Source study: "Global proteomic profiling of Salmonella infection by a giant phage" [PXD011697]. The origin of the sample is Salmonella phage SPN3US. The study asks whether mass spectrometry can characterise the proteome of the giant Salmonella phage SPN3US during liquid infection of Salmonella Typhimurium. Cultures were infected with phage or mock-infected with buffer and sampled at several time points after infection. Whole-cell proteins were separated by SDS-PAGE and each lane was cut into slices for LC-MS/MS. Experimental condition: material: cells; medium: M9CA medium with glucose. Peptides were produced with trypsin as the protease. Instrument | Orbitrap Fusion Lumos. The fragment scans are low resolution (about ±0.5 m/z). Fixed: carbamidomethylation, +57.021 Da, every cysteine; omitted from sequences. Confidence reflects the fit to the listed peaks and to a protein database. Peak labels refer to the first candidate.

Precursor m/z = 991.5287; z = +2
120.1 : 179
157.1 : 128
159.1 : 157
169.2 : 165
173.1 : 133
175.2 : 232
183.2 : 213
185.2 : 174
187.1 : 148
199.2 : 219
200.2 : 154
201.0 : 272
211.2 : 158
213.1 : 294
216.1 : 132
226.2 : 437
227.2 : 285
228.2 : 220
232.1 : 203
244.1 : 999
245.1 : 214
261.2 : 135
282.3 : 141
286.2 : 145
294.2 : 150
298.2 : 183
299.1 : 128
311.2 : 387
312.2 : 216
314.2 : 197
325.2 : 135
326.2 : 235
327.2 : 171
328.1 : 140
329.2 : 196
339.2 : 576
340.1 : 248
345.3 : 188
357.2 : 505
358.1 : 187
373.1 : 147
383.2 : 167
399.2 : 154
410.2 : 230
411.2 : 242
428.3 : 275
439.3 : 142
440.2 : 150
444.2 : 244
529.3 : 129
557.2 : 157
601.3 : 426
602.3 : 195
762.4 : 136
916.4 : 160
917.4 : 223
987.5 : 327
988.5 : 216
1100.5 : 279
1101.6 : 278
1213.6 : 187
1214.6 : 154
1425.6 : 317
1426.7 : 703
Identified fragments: y1 (175.2), y2 (232.1), y3 (345.3), y5 (601.3), y8 (916.4), y9 (987.5), y10 (1100.5), y11 (1213.6), y13 (1425.6), b2 (244.1), b3 (357.2), b4 (428.3), b5 (557.2), y1-H2O (157.1), b2-H2O (226.2), b3-H2O (339.2), b4-H2O (410.2), b4-NH3 (411.2), a2 (216.1), a3 (329.2), a5 (529.3), y5 13C (602.3), y9 13C (988.5), y11 13C (1214.6)
Suggested sequence: ENIAEPDILASLDE[Methyl]LIGR
How sure: fairly high
Lower-ranked matches: none
PTMs: methylation on E14; Calculated monoisotopic mass: 1981.0368 Da; Share of listed intensity explained: 46%; Bond coverage: 12 of 17